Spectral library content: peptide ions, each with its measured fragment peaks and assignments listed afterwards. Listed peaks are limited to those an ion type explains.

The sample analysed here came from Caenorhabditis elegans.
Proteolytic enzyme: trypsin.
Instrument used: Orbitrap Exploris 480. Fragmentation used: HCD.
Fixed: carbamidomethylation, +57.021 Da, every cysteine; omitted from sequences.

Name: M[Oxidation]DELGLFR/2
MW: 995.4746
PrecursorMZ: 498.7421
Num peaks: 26
120.080 110 imm. F
158.092 37 y_1-NH3
175.118 233 y_1
199.070 112 b_2-CH4SO
235.077 22 a_2
243.132 26 internal-EL
245.057 47 b_2-H2O
263.068 369 b_2
305.159 101 y_2-NH3
322.185 170 y_2
328.112 157 b_3-CH4SO
374.100 37 b_3-H2O
392.109 334 b_3
435.273 110 y_3
441.197 21 b_4-CH4SO
466.743 293 precursor-CH4SO(2+)
489.733 24 precursor-H2O(2+)
490.232 78 precursor-NH3(2+)
492.290 999 y_4
588.349 26 y_5-NH3
605.374 657 y_5
716.405 62 y_6-H2O
734.417 380 y_6
831.438 25 y_7-H2O
832.423 26 y_7-NH3
849.440 346 y_7
Certainty: firm

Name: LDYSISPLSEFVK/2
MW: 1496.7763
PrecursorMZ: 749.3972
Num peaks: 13
136.075 933 imm. Y
201.123 241 a_2
229.117 370 b_2
251.101 246 internal-YS
298.178 98 internal-ISP
461.201 310 b_4-H2O
479.215 169 b_4
574.282 193 b_5-H2O
609.312 177 y_5
819.463 570 y_7
906.486 999 y_8
1019.580 274 y_9
1106.604 370 y_10
Certainty: firm

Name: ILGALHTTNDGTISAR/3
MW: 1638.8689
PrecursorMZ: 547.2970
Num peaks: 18
175.118 186 y_1
199.180 999 a_2
227.175 226 b_2
242.149 196 internal-LGA
333.184 230 y_3
379.206 190 internal-GALH
577.779 297 y_11-H2O(2+)
586.783 475 y_11(2+)
604.339 304 y_6
698.352 364 y_14-H2O(2+)
698.853 486 y_14-H2O(2+) 13C
707.354 872 y_14(2+)
755.389 162 y_15-NH3(2+)
763.899 312 y_15(2+)
764.399 512 y_15(2+) 13C
934.456 384 y_9
1035.498 546 y_10
1172.563 142 y_11
Certainty: firm